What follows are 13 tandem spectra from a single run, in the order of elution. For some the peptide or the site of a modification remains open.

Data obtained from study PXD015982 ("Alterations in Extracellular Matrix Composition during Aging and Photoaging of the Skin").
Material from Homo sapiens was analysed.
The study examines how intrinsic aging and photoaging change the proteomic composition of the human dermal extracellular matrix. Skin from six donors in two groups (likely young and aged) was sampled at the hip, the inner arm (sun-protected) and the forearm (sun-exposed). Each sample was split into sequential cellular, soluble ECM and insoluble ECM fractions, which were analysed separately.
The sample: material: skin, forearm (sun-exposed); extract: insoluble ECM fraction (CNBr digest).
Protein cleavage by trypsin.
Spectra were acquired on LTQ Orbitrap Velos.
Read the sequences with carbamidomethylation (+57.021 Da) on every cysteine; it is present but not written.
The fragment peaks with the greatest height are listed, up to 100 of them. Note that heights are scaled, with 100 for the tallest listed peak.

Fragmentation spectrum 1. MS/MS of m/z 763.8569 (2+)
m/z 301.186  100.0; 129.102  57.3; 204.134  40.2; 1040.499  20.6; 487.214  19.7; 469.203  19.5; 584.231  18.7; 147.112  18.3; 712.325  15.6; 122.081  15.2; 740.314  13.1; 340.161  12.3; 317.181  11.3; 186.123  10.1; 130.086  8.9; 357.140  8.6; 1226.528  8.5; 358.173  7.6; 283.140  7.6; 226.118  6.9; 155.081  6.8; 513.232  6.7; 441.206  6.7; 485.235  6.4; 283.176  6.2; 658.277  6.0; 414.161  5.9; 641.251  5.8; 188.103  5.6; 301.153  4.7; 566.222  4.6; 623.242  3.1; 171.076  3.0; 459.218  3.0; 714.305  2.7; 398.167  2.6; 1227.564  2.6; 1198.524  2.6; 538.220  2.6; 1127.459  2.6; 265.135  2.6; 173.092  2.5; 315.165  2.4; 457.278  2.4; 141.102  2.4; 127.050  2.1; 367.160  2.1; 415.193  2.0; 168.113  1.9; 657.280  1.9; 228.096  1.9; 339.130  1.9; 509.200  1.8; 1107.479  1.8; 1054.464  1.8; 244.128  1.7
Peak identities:
  129.102 y1-H2O+
  130.086 y1-NH3+
  147.112 y1+
  155.081 int PG
  171.076 int P(ox)G
  186.123 y2-H2O+
  204.134 y2+
  228.096 int P(ox)GG
  244.128 int DK
  283.140 b3-H2O+
  283.176 y3-H2O+
  301.153 b3+
  301.186 y3+
  315.165 int KGE
  340.161 b4-H2O+
  357.140 int GEP(ox)G
  358.173 b4+
  398.167 int P(ox)GGP(ox)G
  414.161 int P(ox)GADG
  457.278 y5+
  459.218 a5+
  469.203 b5-H2O+
  487.214 b5+
  513.232 int P(ox)GADGV
  657.280 b7+
  714.305 b8+
  1040.499 y12+
  1127.459 b13+
  1226.528 b14+
Best candidate: GDKGEP(ox)GGP(ox)GADGVPGK
Assignment confidence: 0.75

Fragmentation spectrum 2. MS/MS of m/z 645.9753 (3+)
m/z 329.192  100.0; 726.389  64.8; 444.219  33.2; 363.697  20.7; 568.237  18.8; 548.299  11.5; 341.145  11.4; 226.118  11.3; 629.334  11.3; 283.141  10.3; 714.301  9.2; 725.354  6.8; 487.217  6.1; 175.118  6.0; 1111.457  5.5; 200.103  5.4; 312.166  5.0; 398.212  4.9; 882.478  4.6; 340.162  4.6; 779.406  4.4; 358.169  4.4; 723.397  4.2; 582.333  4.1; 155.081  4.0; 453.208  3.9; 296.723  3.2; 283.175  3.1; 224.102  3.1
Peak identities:
  155.081 int GP
  175.118 y1+
  226.118 int PGA
  283.141 b3-H2O+
  283.175 int PGK
  312.166 y3-NH3+
  329.192 y3+
  340.162 b4-H2O+
  341.145 b4-NH3+
  358.169 b4+
  363.697 y7++
  444.219 y4+
  453.208 int P(ox)GGPGA
  487.217 b5+
  629.334 y6+
  714.301 b8+
  725.354 y16++
  726.389 y7+
  882.478 y9+
  1111.457 b13+
Best candidate: GDKGEP(ox)GGPGADGVPGKDGPR
Assignment confidence: 0.65

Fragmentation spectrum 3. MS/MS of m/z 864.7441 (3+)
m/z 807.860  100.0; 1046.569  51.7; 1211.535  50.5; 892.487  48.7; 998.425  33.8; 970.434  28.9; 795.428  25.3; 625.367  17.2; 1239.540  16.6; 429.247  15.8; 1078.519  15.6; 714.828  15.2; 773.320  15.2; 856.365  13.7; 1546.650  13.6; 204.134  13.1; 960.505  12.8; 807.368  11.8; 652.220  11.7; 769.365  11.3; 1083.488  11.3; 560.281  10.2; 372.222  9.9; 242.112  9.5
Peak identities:
  204.134 y2+
  242.112 int GSP
  372.222 y4+
  429.247 y5+
  625.367 y7+
  773.320 b8+
  795.428 y9+
  892.487 y10+
  970.434 a11+
  998.425 b11+
  1046.569 y12+
  1211.535 a14+
  1239.540 b14+
  1546.650 b17+
Best candidate: GDRGENGSPGAP(ox)GAP(ox)GHPGPP(ox)GPVGPAGK
Assignment confidence: 0.35

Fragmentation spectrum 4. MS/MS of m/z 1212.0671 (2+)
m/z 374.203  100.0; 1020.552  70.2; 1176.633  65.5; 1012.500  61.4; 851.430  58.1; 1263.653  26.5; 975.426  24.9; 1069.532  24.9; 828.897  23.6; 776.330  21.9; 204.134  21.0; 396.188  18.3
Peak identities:
  204.134 y2+
  374.203 y4+
  396.188 int P(ox)GPQ
  776.330 b8+
  975.426 b11+
  1012.500 y11+
  1069.532 y12+
Best candidate: GEP(ox)GPQGHAGAQGPPGPP(ox)GINGSP(ox)GGK
Assignment confidence: 0.35

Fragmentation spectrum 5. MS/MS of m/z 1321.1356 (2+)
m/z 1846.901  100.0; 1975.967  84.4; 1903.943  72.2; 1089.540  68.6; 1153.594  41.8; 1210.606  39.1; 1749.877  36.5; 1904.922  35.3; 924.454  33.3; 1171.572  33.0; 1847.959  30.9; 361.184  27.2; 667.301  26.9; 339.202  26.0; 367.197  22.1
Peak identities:
  361.184 y3+
  367.197 int PP(ox)GV
  667.301 b8+
  1153.594 y11+
  1210.606 y12+
  1749.877 y19+
  1846.901 y20+
  1903.943 y21+
Best candidate: GEGGPP(ox)GVAGPP(ox)GGSGPAGP(ox)P(ox)GPQGVKGER
Assignment confidence: 0.15
Could also be: GEGGPP(ox)GVAGPP(ox)GGSGPAGPP(ox)GP(ox)QGVKGER, probability 0.15
Localization is not certain.

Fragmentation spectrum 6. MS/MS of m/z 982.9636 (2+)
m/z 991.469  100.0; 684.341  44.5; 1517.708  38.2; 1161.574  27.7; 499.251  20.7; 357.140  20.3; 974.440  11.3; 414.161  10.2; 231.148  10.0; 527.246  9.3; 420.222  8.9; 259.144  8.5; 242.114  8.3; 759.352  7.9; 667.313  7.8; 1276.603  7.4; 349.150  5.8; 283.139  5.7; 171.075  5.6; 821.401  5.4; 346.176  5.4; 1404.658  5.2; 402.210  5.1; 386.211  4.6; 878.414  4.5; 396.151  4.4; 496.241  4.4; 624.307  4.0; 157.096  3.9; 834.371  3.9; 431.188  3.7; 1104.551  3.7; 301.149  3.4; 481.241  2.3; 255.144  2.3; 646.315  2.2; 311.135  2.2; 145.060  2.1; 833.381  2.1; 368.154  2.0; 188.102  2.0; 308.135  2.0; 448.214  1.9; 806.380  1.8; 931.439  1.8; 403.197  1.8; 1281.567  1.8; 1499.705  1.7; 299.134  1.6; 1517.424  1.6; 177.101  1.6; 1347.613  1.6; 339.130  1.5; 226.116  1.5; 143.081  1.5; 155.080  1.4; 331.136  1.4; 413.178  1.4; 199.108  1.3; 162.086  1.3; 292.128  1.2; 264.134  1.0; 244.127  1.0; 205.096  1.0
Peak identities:
  143.081 int P(ox)G-CO
  145.060 int SG
  155.080 int GP
  157.096 b2+
  171.075 int P(ox)G
  177.101 int GF-CO
  205.096 int GF
  226.116 b3-H2O+
  242.114 int P(ox)GA
  244.127 b3+
  255.144 y2-NH3+
  283.139 b4-H2O+
  292.128 int SGF
  299.134 int P(ox)GQ
  301.149 b4+
  308.135 int P(ox)GH
  357.140 int P(ox)GAD
  386.211 y4+
  413.178 int P(ox)GQGG
  414.161 int P(ox)GADG
  420.222 a5+
  448.214 b5+
  496.241 y10++
  527.246 int P(ox)GADGI
  667.313 y7-NH3+
  684.341 y7+
  759.352 y16++
  821.401 y8+
  878.414 y9+
  974.440 b11+
  991.469 y10+
  1104.551 y11+
  1161.574 y12+
  1276.603 y13+
  1281.567 b14+
  1404.658 y15+
  1499.705 y16-H2O+
  1517.708 y16+
Best candidate: GVSGFP(ox)GADGIP(ox)GHP(ox)GQGGPR
Assignment confidence: 0.75

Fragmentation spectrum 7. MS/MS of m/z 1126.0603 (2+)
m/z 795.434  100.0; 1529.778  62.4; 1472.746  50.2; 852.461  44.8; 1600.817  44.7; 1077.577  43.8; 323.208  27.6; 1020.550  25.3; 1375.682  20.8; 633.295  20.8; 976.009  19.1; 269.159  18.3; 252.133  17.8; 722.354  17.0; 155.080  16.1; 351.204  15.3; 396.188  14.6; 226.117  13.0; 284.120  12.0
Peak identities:
  155.080 int GP
  252.133 int GPP
  351.204 int PPGV
  396.188 int P(ox)GPQ
  633.295 b8-H2O+
  722.354 b9+
  795.434 y8+
  852.461 y9+
  976.009 y23++
  1020.550 y11+
  1077.577 y12+
  1375.682 y16+
  1472.746 y17+
  1529.778 y18+
  1600.817 y19+
Best candidate: GEGGPPGVAGPPGGSGPAGPP(ox)GPQGVK
Assignment confidence: 0.35

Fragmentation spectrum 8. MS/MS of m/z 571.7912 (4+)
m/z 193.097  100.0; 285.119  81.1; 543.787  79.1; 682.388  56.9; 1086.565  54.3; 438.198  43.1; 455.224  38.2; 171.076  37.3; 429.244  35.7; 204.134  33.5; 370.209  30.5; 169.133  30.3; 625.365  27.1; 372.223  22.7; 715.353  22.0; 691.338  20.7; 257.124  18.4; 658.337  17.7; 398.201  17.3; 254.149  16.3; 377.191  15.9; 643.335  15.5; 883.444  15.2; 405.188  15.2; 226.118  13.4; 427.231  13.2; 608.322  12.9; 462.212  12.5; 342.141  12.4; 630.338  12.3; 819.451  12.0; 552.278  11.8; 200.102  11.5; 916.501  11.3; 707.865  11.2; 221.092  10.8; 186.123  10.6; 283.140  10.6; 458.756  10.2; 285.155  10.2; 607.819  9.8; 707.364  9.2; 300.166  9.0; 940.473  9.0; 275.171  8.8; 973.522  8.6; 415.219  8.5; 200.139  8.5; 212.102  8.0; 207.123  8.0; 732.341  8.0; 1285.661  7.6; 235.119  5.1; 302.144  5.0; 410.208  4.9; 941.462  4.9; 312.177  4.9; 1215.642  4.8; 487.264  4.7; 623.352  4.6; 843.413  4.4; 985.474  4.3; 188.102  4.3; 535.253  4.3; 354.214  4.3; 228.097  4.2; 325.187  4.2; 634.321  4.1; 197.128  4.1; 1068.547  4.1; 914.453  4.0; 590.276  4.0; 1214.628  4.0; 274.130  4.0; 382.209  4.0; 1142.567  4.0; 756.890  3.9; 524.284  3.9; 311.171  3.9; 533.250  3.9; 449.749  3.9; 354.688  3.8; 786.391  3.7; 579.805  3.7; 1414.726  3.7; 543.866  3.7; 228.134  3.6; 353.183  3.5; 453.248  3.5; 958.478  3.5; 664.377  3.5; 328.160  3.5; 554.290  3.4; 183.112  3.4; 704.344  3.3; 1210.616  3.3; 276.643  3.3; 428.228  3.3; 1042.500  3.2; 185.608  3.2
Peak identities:
  186.123 y2-H2O+
  193.097 a2+
  200.102 int GAA
  204.134 y2+
  221.092 b2+
  226.118 int GPA
  228.134 int VGA
  254.149 int GPV
  257.124 int GAAG
  275.171 y3+
  283.140 int GPAG
  285.119 int P(ox)GN
  285.155 int GNI
  311.171 int GPVG
  325.187 int PVGA
  354.214 y4-H2O+
  372.223 y4+
  382.209 int NIGP
  398.201 int P(ox)GNI
  405.188 int P(ox)GPH
  429.244 y5+
  453.248 int PVGAAG
  455.224 int P(ox)GNIG
  458.756 y10++
  462.212 int P(ox)GPHG
  487.264 y11++
  543.787 y12++
  552.278 int P(ox)GNIGP
  607.819 y14++
  608.322 y14++ isotope
  625.365 y7+
  643.335 y15++
  682.388 y8+
  707.364 y17++
  707.865 y17++ isotope
  756.890 y18++
  819.451 y9+
  916.501 y10+
  973.522 y11+
  1086.565 y12+
  1214.628 y14+
  1215.642 y14+ isotope
  1285.661 y15+
Best candidate: GYP(ox)GNIGPVGAAGAP(ox)GPHGPVGPAGK
Assignment confidence: 0.70

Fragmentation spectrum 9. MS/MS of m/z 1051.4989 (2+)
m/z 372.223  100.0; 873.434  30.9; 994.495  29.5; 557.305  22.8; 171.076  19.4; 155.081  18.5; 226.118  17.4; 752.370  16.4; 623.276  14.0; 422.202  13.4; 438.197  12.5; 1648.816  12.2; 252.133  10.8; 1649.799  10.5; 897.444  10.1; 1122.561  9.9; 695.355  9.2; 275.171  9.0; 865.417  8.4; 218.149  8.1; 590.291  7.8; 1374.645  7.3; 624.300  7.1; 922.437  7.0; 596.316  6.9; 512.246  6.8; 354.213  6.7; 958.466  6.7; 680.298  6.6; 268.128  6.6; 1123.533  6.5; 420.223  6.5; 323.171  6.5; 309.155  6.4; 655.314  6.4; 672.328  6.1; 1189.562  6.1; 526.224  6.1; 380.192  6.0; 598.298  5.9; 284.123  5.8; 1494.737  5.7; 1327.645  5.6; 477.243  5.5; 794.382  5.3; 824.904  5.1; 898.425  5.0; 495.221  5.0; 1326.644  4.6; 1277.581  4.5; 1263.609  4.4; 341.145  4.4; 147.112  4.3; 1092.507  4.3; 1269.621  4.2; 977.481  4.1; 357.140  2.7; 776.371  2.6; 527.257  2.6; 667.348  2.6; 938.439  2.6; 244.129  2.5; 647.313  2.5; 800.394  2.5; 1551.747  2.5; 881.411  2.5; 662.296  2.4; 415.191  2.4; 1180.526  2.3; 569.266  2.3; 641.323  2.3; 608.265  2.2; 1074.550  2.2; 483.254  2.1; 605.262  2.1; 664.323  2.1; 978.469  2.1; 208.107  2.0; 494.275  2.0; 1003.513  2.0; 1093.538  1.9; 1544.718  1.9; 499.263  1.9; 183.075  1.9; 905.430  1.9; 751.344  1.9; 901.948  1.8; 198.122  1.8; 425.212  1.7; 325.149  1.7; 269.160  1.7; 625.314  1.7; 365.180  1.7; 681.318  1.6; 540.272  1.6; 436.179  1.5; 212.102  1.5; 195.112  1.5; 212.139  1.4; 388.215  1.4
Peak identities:
  147.112 y1+
  155.081 int GP
  171.076 int P(ox)G
  195.112 int PP
  198.122 int QP-CO
  218.149 y2+
  226.118 int QP
  252.133 int GPP
  268.128 int P(ox)GP
  275.171 y3+
  309.155 int GPPG
  323.171 int PGPA
  341.145 int PGAD
  354.213 y4-H2O+
  357.140 b4+
  365.180 int P(ox)GPP
  372.223 y4+
  380.192 int PGPAG
  420.223 int PPGPA
  422.202 int P(ox)GPPG
  436.179 b5-H2O+
  438.197 int PPGAD
  477.243 int PPGPAG
  483.254 y5-NH3+
  495.221 int PPGADG
  526.224 int PGADGQ
  527.257 int PGPAGF
  540.272 y6-NH3+
  557.305 y6+
  608.265 b7+
  655.314 y7-NH3+
  672.328 y7+
  800.394 y9+
  824.904 y19++
  873.434 y20++
  897.444 y10+
  901.948 y21++
  958.466 y22++
  977.481 y11-NH3+
  994.495 y11+
  1122.561 y13+
  1269.621 y14+
  1326.644 y15+
  1327.645 y15+ isotope
  1494.737 y17+
  1551.747 y18+
  1648.816 y19+
Best candidate: GEP(ox)GPPGPAGFAGPPGADGQPGAK
Assignment confidence: 0.75

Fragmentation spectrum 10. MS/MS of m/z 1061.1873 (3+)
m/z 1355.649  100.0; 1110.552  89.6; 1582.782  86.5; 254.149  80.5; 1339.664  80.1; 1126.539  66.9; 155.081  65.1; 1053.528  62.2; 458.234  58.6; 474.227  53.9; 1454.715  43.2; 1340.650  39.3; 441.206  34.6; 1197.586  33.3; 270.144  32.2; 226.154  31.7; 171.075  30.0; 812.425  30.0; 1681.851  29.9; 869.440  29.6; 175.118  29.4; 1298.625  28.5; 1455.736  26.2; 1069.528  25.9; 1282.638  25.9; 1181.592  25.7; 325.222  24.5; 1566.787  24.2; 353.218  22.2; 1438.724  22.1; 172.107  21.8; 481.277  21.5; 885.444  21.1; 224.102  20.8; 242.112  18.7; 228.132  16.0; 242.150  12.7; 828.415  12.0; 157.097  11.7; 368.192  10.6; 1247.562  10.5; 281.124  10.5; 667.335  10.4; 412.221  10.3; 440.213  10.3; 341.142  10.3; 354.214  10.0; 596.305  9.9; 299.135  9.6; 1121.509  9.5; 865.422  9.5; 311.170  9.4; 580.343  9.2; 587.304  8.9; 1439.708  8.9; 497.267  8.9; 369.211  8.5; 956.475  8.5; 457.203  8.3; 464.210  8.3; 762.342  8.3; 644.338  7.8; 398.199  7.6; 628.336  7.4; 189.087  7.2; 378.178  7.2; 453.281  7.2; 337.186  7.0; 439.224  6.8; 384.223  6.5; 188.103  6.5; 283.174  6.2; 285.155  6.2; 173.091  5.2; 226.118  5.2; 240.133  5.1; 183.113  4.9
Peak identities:
  155.081 b2+
  175.118 y1+
  224.102 b3-H2O+
  226.118 int AGP
  228.132 int VGA
  242.112 b3+
  270.144 int P(ox)GV
  281.124 b4-H2O+
  285.155 int GAVG
  299.135 b4+
  369.211 int P(ox)GVV
  378.178 b5-H2O+
  398.199 y8-NH3++
  441.206 y4-NH3+
  458.234 y4+
  464.210 int PPGPD
  497.267 int P(ox)GVVGA
  628.336 y6+
  762.342 b9+
  812.425 y8+
  869.440 y9+
  956.475 y10+
  1053.528 y11+
  1110.552 y12+
  1181.592 y13+
  1247.562 b14+
  1282.638 y14+
  1339.664 y15+
  1438.724 y16+
  1439.708 b34++
  1566.787 y18+
Best candidate: GPSGPPGPDGNKGEP(ox)GVVGAVGTAGPSGPSGLPGER
Assignment confidence: 0.70

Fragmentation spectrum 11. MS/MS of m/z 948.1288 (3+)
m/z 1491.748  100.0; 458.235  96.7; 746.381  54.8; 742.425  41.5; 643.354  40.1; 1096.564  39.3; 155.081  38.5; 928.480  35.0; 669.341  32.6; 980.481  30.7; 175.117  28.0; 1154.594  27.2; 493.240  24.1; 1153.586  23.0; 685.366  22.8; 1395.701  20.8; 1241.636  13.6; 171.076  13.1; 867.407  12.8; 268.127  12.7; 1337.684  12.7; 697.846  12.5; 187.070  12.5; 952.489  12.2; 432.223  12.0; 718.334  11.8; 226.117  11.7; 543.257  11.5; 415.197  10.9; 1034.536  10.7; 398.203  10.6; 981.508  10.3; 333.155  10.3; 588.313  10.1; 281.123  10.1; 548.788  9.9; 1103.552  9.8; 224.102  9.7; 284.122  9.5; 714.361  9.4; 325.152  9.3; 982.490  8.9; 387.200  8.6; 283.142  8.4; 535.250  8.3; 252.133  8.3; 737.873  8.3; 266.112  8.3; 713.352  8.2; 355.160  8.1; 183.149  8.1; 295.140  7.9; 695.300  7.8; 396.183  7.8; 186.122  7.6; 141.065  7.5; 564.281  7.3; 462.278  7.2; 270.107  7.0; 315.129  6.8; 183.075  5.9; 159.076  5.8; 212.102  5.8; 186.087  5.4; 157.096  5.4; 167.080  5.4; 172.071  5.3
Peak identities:
  155.081 int GP
  157.096 int VG
  159.076 a2+
  171.076 int P(ox)G
  175.117 y1+
  186.087 int QG
  186.122 int GK
  187.070 b2+
  226.117 int GPA
  252.133 int PGP
  266.112 int PGE-H2O
  268.127 int GPP(ox)
  284.122 int PGE
  315.129 b3+
  333.155 int GFQ
  355.160 int PAGE
  396.183 int QGPP(ox)
  415.197 int PP(ox)GF
  458.235 y4+
  493.240 int PGPSGP
  535.250 int PP(ox)GPP(ox)G
  543.257 int PP(ox)GFQ
  548.788 y11++
  643.354 y6+
  669.341 y14++
  697.846 y15++
  737.873 y16-NH3++
  742.425 y7+
  746.381 y16++
  928.480 y9+
  981.508 y10-H2O+
  982.490 y10-NH3+
  1096.564 y11+
  1153.586 y12+
  1154.594 y12+ isotope
  1337.684 y14+
  1491.748 y16+
Best candidate: GEQGPP(ox)GPP(ox)GFQGLPGPSGPAGEVGKPGER
Assignment confidence: 0.30

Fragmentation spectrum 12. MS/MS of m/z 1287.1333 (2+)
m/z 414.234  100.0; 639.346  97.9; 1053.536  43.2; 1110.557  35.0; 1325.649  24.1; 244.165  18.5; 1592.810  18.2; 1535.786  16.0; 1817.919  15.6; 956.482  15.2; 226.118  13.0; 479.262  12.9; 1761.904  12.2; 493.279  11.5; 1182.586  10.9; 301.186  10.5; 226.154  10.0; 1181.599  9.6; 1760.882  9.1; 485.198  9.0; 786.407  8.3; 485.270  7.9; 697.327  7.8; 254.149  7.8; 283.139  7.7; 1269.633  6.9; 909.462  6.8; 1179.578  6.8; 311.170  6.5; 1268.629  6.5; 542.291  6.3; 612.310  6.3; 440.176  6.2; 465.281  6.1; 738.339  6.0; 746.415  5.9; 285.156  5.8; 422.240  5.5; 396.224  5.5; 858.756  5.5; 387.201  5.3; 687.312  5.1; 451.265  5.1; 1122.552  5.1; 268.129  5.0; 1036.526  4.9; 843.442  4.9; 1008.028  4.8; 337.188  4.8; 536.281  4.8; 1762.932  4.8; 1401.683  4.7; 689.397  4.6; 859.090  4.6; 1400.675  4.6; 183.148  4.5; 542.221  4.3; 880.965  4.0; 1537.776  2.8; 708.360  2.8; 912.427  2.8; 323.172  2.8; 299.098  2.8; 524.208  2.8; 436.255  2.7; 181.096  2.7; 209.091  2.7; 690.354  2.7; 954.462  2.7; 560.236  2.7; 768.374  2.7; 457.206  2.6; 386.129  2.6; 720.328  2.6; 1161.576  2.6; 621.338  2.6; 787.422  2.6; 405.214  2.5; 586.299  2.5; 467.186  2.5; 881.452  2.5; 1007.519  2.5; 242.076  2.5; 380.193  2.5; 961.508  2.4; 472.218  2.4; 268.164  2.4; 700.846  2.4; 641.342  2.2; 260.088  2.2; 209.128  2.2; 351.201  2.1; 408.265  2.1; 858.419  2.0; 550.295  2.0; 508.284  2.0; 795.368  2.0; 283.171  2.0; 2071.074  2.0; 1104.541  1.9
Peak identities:
  226.118 int GPA
  226.154 y2-H2O+
  242.076 b3-H2O+
  244.165 y2+
  254.149 int VGP
  260.088 b3+
  268.129 int GPP(ox)
  268.164 int GPI
  283.139 int GPAG
  299.098 b4-H2O+
  301.186 y3+
  311.170 int GPVG
  323.172 int PAGP
  351.201 int PVGP
  386.129 b5-H2O+
  396.224 y4-H2O+
  414.234 y4+
  422.240 int PVGPA
  436.255 int PAGPI
  472.218 int P(ox)GFPG
  479.262 int PVGPAG
  485.198 b6-H2O+
  485.270 y5+
  493.279 int PAGPIG
  542.221 b7-H2O+
  542.291 y6+
  560.236 b7+
  639.346 y7+
  738.339 b9-H2O+
  786.407 y8+
  795.368 b10-H2O+
  843.442 y9+
  909.462 y21++
  956.482 y10+
  1007.519 y23++
  1008.028 y23++ isotope
  1053.536 y11+
  1110.557 y12+
  1181.599 y13+
  1268.629 y14+
  1269.633 y14+ isotope
  1325.649 y15+
  1535.786 y17+
  1592.810 y18+
  1760.882 y20+
  1817.919 y21+
  2071.074 y24+
Best candidate: GSDGSVGPVGPAGPIGSAGPP(ox)GFPGAP(ox)GPK
Assignment confidence: 0.90
Molecular formula: C113H173N31O38; Share of listed intensity explained: 74%; From protein: Collagen alpha-2(I) chain (COL1A2, P08123); Residues: 235-264; Residues the ladder does not order: G1-D3, G4-V6, P8-V9, P11-A12, P14-I15, P29-K30

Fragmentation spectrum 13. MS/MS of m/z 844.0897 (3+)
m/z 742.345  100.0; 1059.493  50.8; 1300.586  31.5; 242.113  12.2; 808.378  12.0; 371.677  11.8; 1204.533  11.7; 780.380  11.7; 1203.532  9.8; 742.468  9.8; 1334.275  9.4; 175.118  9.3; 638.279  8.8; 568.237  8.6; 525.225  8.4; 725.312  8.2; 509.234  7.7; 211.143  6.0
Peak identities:
  175.118 y1+
  211.143 int PL
  242.113 int P(ox)GA
  371.677 y7++
  509.234 int P(ox)GPP(ox)GA
  525.225 int PP(ox)GAEG
  568.237 int P(ox)GPQGD
  725.312 y7-NH3+
  742.345 y7+
  1203.532 y12+
  1204.533 y12+ isotope
  1300.586 y13+
Best candidate: IVPLP(ox)GPP(ox)GAEGLPGSP(ox)GFP(ox)GPQGDR
Assignment confidence: 0.30